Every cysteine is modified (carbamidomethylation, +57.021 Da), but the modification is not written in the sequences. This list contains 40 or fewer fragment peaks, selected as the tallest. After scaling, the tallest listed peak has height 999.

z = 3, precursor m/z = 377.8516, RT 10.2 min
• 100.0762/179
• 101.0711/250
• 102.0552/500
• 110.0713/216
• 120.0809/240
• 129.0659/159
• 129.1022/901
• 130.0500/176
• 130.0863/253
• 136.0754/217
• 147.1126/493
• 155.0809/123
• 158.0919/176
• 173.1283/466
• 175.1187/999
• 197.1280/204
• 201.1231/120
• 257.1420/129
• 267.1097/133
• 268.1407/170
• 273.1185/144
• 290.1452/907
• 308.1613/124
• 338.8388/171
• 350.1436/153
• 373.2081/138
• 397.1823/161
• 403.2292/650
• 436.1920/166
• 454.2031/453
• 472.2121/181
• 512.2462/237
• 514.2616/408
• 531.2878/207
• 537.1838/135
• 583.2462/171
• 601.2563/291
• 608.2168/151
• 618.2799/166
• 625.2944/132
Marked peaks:
imm(Q)	101.0711
a1	102.0552
y1-NH3	158.0919
y1	175.1187
y4-H2O^2	257.1420
b2-H2O	268.1407
y2-NH3	273.1185
y2	290.1452
b3-H2O	397.1823
y3	403.2292
b4-H2O	454.2031
b4	472.2121
y4-NH3	514.2616
y4	531.2878
b5-H2O	583.2462
b5	601.2563
Sequence: EREGEQIDR
Posterior probability: 99%
Other possibilities: nothing close
Chemical formula: C44H74N16O19
Theoretical neutral mass: 1130.5316 Da
Backbone bonds with an ion: 5 of 8
Protein's organism: Marchantia polymorpha
Order not shown by the fragments: E1-G4

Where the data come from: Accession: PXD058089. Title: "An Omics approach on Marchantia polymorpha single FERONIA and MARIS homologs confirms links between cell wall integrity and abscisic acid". Biological source: Marchantia polymorpha. Protein cleavage by trypsin. Tandem mass spectra were obtained on Q Exactive Plus by means of HCD fragmentation.